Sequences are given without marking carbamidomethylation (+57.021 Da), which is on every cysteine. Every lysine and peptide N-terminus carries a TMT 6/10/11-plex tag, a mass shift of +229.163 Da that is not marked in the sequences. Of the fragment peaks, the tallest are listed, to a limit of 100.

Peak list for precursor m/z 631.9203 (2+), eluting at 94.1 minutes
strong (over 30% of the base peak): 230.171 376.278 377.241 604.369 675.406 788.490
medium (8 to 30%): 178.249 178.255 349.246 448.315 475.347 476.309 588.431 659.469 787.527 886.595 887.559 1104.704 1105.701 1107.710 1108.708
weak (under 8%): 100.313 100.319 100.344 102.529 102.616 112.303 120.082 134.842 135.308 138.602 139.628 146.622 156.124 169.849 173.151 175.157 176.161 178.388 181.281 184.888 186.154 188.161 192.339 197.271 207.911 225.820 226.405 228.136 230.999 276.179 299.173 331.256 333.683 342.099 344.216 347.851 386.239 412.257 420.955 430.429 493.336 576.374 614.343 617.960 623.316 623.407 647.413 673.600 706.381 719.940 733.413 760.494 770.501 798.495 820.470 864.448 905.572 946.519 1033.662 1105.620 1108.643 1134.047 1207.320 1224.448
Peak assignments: 120.082 -> imm F, 228.136 -> int VQ, 230.171 -> cleaved tag, 299.173 -> int VQA, 349.246 -> a1, 376.278 -> y1, 377.241 -> b1, 412.257 -> int VQAL, 448.315 -> a2, 475.347 -> y2, 476.309 -> b2, 576.374 -> a3, 588.431 -> y3, 604.369 -> b3, 623.407 -> prec-NH3(2+), 647.413 -> a4, 659.469 -> y4, 675.406 -> b4, 760.494 -> a5, 770.501 -> y5-NH3, 787.527 -> y5, 788.490 -> b5, 886.595 -> y6, 887.559 -> b6
Call: FVQALVK, probability 0.99
Modified residues: only the fixed ones
Elemental formula: C55[13C]8H105N11[15N]2O13
Error: +7.6 ppm
Bonds covered: 6 of 6
Protein match: Purine nucleoside phosphorylase (Dhaf_3448, B8FPN4)
Position in protein: 268-274

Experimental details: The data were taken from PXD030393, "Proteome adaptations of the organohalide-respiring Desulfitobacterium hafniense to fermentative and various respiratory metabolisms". The sample analysed here came from Desulfitobacterium hafniense DCB-2. Experimental condition: strain: DCB-2; material: cells; extract: OFF-Gel peptide fraction; fraction: 12. Protease used: trypsin. MS instrument: Orbitrap Fusion Lumos | fragmentation: HCD.